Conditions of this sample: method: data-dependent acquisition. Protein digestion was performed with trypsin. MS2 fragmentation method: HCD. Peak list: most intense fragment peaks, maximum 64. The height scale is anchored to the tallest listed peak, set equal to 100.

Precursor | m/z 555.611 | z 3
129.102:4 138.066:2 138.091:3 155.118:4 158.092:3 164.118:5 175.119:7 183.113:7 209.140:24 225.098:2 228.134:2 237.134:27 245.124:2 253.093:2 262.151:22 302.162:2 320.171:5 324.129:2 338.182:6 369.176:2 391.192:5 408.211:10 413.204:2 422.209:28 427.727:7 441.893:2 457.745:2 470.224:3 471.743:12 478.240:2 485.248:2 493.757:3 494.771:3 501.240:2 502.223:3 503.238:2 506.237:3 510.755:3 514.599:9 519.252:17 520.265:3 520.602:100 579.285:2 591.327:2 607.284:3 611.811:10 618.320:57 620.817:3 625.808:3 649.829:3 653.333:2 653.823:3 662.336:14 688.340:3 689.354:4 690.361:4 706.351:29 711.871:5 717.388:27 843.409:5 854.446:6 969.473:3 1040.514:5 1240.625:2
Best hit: HVM(cam)SIADHVVQESR, probability 85%
Explained intensity: 43% | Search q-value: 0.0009
Peaks accounted for:
  175.12 y1+
  262.15 y2+
  391.19 y3+
  519.25 y4+
  618.32 y5+
  717.39 y6+
  854.45 y7+
  427.73 y7++
  969.47 y8+
  1040.51 y9+
  1240.63 y11+
  620.82 y11++
  237.13 b2+
  158.09 y1-NH3+
  245.12 y2-NH3+
  501.24 y4-H2O+
  502.22 y4-NH3+
  611.81 y11-H2O++
  209.14 a2+
  225.10 internal DH-CO
  228.13 internal VQ
  253.09 internal DH
  324.13 internal ADH